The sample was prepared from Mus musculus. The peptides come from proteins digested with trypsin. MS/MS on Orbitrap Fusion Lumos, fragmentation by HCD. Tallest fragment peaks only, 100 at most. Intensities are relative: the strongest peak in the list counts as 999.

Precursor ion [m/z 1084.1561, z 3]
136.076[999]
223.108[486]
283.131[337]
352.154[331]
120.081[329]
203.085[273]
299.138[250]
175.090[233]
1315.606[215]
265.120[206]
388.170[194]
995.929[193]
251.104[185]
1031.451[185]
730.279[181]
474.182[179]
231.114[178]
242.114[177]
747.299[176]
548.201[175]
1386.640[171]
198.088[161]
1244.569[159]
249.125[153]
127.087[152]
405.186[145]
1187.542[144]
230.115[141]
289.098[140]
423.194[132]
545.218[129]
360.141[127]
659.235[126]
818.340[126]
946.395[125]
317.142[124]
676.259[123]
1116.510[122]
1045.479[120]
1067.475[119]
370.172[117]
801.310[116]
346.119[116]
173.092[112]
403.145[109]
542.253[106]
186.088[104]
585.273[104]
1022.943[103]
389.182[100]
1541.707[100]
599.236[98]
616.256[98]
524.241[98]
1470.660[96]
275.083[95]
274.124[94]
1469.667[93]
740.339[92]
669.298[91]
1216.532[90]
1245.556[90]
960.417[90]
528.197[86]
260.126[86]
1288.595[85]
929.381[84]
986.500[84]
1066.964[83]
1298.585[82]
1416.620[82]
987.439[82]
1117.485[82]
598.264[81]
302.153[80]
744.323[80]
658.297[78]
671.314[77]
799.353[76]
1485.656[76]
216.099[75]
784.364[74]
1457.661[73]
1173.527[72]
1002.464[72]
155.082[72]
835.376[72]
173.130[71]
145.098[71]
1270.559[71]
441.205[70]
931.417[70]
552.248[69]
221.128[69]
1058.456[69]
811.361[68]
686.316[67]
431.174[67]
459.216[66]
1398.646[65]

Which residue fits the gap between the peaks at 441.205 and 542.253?
Delta = 101.048; match: threonine (T) (residue mass 101.048).

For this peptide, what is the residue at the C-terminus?
The residue is threonine (T).

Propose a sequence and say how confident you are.
AMANC[+57.0215]QAAQGQYVHTGSSGAAATQSLFTASYT, 0.99

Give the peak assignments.
y2+ at 283.131; y4+ at 441.205; y5+ at 542.253; b2+ at 203.085; b3+ at 274.124; b4+ at 388.170; b5+ at 548.201; b6+ at 676.259; b7+ at 747.299; b8+ at 818.340; b9+ at 946.395; b19++ at 960.417; b20++ at 995.929; b21++ at 1031.451; b22++ at 1066.964; b23++ at 1117.485; y2-H2O+ at 265.120; y3-H2O+ at 352.154; y4-H2O+ at 423.194; y5-H2O+ at 524.241; y6-H2O+ at 671.314; b6-NH3+ at 659.235; b7-NH3+ at 730.279; b8-NH3+ at 801.310; b9-NH3+ at 929.381; b20-NH3++ at 987.439; b21-NH3++ at 1022.943; b22-NH3++ at 1058.456; b25-NH3++ at 1216.532; a2+ at 175.090; int(AT-CO) at 145.098; int(AT-H2O) at 155.082; int(AT) at 173.092; int(AN) at 186.088; int(QS-H2O) at 198.088; int(QS) at 216.099; int(FT-CO) at 221.128; int(SY-CO) at 223.108; int(TQ) at 230.115; int(FT-H2O) at 231.114; int(TAS-H2O) at 242.114; int(FT) at 249.125; int(SY) at 251.104; int(TAS) at 260.126; int(NC[+57.0215]) at 275.083; int(C[+57.0215]Q) at 289.098; int(ANC[+57.0215]) at 346.119; int(NC[+57.0215]Q) at 403.145; int(C[+57.0215]QAA) at 431.174; int(ANC[+57.0215]Q) at 474.182; F immonium at 120.081; Y immonium at 136.076; b22++ 13C at 1067.475

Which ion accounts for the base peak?
m/z 136.076: Y immonium, the immonium ion of tyrosine.